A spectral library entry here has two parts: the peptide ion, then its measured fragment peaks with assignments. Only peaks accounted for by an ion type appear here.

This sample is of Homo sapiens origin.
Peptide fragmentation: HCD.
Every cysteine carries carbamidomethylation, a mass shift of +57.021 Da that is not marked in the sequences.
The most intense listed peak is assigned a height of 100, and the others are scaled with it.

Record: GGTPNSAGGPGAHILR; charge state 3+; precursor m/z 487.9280
- m/z 110.072; y 22; assignment imm(H)
- m/z 159.077; y 10; assignment internal GT
- m/z 175.121; y 34; assignment y(1)
- m/z 184.110; y 11; assignment internal PN-CO
- m/z 202.084; y 10; assignment internal NS
- m/z 212.105; y 45; assignment internal PN
- m/z 216.100; y 21; assignment b(3)
- m/z 226.121; y 11; assignment internal PGA
- m/z 269.679; y 30; assignment y(4)²⁺
- m/z 288.205; y 26; assignment y(2)
- m/z 295.141; y 22; assignment b(4)-H2O
- m/z 299.137; y 15; assignment internal PNS
- m/z 382.235; y 77; assignment y(7)²⁺
- m/z 401.291; y 32; assignment y(3)
- m/z 410.746; y 26; assignment y(8)²⁺
- m/z 416.230; y 100; assignment y(13)³⁺
- m/z 439.257; y 90; assignment y(9)²⁺
- m/z 474.777; y 49; assignment y(10)²⁺
- m/z 481.923; y 11; assignment precursor-H2O³⁺
- m/z 482.257; y 12; assignment precursor-NH3³⁺
- m/z 518.293; y 63; assignment y(11)²⁺
- m/z 538.351; y 51; assignment y(4)
- m/z 566.803; y 17; assignment y(12)-NH3²⁺
- m/z 575.314; y 32; assignment y(12)²⁺
- m/z 615.334; y 18; assignment y(13)-NH3²⁺
- m/z 623.841; y 41; assignment y(13)²⁺
- m/z 666.413; y 29; assignment y(6)
- m/z 763.466; y 38; assignment y(7)
- m/z 820.489; y 22; assignment y(8)
- m/z 877.506; y 59; assignment y(9)
- m/z 948.545; y 22; assignment y(10)
- m/z 1035.583; y 17; assignment y(11)
Conf.: very high